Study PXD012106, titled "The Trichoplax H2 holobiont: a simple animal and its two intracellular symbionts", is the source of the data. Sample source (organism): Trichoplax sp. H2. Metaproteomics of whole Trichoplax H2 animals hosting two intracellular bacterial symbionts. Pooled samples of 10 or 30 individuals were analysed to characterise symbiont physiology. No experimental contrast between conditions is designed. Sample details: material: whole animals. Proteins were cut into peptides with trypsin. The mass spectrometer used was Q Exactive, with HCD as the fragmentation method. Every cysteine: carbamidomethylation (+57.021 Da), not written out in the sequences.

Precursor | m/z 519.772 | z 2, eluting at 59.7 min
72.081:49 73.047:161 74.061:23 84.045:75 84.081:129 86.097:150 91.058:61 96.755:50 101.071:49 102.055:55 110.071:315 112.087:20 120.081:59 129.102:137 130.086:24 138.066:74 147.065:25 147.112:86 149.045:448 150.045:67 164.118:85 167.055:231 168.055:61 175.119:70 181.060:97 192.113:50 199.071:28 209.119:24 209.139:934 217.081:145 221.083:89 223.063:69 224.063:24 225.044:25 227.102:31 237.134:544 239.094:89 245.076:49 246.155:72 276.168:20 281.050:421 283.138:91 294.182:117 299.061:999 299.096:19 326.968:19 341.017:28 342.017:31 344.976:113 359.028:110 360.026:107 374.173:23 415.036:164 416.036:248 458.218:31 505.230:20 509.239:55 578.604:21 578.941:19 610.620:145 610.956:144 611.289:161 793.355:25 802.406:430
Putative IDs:
1. HVPGQPEFK: 90%
Modified residues: none
Calculated mass: 1037.5294 Da
Cleavages seen: 3 of 8
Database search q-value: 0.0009
Protein match: Peptidase M14 domain-containing protein (TRIADDRAFT_36680, B3SAM2)
Location: 49-57
Residues whose order the peaks leave open: H1-V2, P3-E7
Identified fragments:
72.081  immonium V
84.045  immonium E-H2O
84.081  immonium K-NH3
101.071  immonium Q
102.055  immonium E
110.071  immonium H
120.081  immonium F
129.102  y1-H2O
130.086  y1-NH3
147.112  y1
209.139  a2
237.134  b2
283.138  internal PGQ
294.182  y2
374.173  internal PEF
509.239  internal PGQPE
802.406  y7